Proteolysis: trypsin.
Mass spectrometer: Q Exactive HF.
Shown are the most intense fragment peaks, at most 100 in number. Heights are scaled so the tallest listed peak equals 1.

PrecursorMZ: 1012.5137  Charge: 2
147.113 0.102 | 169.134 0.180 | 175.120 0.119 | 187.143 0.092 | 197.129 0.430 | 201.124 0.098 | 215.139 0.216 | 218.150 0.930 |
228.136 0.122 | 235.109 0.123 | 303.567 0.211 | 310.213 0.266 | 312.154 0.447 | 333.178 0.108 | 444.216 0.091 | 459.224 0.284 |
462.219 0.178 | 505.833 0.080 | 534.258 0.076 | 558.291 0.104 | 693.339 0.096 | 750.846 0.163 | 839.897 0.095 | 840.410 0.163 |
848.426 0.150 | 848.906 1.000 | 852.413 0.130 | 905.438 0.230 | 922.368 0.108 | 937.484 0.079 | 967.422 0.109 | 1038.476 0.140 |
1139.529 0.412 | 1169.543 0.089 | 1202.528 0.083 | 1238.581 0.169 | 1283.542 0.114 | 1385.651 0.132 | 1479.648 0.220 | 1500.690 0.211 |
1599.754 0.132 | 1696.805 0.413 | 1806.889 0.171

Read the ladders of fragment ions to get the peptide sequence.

The precursor is at m/z 1012.5137, its charge is 2+, and its neutral mass is 2023.013 Da.

From the C-terminus, the y series, with water plus one proton (19.018) as its origin:
y1 147.113: +128.095 = K
y2 218.150: +71.037 = A
y3 333.178: +115.028 = a mass that would fit D
y4 462.219: +129.041 = E
y ion 852.413: +390.194 = a stretch of undetermined residues
y ion 967.422: +115.009 = D
y ion 1038.476: +71.054 = A
y ion 1139.529: +101.053 = T
y ion 1238.581: +99.052 = V
y ion 1385.651: +147.070 = F
y ion 1500.690: +115.039 = D
y ion 1599.754: +99.064 = V
y ion 1696.805: +97.051 = P
Mass difference, last y ion to MH+: 327.22 = a stretch of undetermined residues

Series: b; read from: N-terminus; start: a proton (1.007):
b2 215.139: +214.132 = perhaps L/I + T (order unknown)
b ion 1806.889: +1591.750 = a stretch of undetermined residues
Step from the last b ion to MH+ less water: 199.12 = perhaps A + K (order unknown)

Across the two ladders, b 215.139 to the complement of y 1696.805: 113.08 = L/I

So far the sequence reads [214.132 Da]LPVDFVTAD[390.194 Da]E[115.028 Da]AK, with masses in place of the unread parts. Leu and Ile weigh the same, so both are written L.

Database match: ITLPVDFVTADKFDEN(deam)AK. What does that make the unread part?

IT accounts for the 214.132 gap (calc. 214.132).
KFD accounts for the 390.194 gap (calc. 390.190).
N(deam) accounts for the 115.028 gap (calc. 115.027).
Total: 2023.015 Da calculated, 2023.013 Da from the precursor.

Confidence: firm, 99%
Peak identities:
147.113 → y1
187.143 → a2
197.129 → b2-H2O
201.124 → y2-NH3
215.139 → b2
218.150 → y2
310.213 → b3-H2O
312.154 → internal PVD
333.178 → y3
444.216 → y4-H2O
459.224 → internal PVDF
462.219 → y4
558.291 → internal PVDFV
693.339 → y12²⁺
750.846 → y13²⁺
839.897 → y15-H2O²⁺
848.906 → y15²⁺
852.413 → y7
905.438 → y16²⁺
967.422 → y8
1038.476 → y9
1139.529 → y10
1238.581 → y11
1385.651 → y12
1500.690 → y13
1599.754 → y14
1696.805 → y15
1806.889 → b16